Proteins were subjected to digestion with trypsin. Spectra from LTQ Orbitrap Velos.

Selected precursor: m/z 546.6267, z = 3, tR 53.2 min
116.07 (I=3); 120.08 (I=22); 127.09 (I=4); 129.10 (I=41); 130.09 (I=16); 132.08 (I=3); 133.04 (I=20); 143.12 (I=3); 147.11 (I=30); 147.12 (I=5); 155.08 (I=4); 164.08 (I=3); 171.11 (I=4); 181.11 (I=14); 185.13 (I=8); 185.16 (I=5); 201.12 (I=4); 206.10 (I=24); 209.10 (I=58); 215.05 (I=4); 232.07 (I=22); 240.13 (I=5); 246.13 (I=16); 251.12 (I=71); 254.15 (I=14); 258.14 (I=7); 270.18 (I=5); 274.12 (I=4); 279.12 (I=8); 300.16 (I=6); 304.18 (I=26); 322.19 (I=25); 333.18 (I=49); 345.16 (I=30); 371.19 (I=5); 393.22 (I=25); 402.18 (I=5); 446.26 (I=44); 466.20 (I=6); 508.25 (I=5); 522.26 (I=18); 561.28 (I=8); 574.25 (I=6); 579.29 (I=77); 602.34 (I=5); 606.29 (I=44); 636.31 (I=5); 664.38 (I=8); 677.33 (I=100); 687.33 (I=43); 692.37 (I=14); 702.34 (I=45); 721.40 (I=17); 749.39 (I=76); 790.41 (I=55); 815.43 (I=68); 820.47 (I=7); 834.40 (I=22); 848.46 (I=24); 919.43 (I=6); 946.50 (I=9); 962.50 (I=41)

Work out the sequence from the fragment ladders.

The precursor at m/z 546.6267, charge 3+, has a neutral mass of 1636.858 Da.

The y ladder begins at 19.018 (water plus a proton) and is read from the C-terminus:
y1 147.11: +128.09 = K
y ion 333.18: +186.07 = possibly W, or A + D, or E + G
y ion 446.26: +113.08 = L/I
y ion 606.29: +160.03 = C(+57.02)
y ion 677.33: +71.04 = A
y ion 790.41: +113.08 = L/I
y ion 946.50: +156.09 = possibly R, or G + V
Final y -> MH+: 691.37 = a gap, left open

The b ladder begins at 1.007 (a proton) and is read from the N-terminus:
b2 209.10: +208.09 = possibly A + H
b3 322.19: +113.09 = L/I
b4 393.22: +71.03 = A
b5 522.26: +129.04 = E
b6 579.29: +57.03 = G
b7 692.37: +113.08 = L/I
b8 749.39: +57.02 = G
b9 848.46: +99.07 = V

Reading, N- to C-terminus: <208.09>LAEGLGVLAC[Carbamidomethyl]L<186.07>K (unresolved stretches are given as masses). L = Leu or Ile.

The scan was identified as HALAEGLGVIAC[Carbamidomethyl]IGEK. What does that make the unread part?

- HA: calculated 208.096, observed 208.09
- GE: calculated 186.064, observed 186.07
Its calculated mass is 1636.861 Da, and the precursor gives 1636.858.

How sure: 99%
Assigned peaks: 129.10: y1-H2O | 130.09: y1-NH3 | 133.04: immonium C(cam) | 143.12: internal GL-CO | 147.11: y1 | 171.11: internal GL | 181.11: a2 | 185.13: internal AL | 209.10: b2 | 232.07: internal AC[Carbamidomethyl] | 246.13: internal C[Carbamidomethyl]I-CO | 258.14: y2-H2O | 270.18: internal LGV | 274.12: internal C[Carbamidomethyl]I | 300.16: internal EGL | 304.18: b3-H2O | 322.19: b3 | 333.18: y3 | 345.16: internal IAC[Carbamidomethyl] | 371.19: internal LAEG | 393.22: b4 | 402.18: internal AC[Carbamidomethyl]IG | 446.26: y4 | 522.26: b5 | 561.28: b6-H2O | 579.29: b6 | 606.29: y5 | 664.38: a7 | 677.33: y6 | 692.37: b7 | 721.40: a8 | 749.39: b8 | 790.41: y7 | 820.47: a9 | 848.46: b9 | 946.50: y9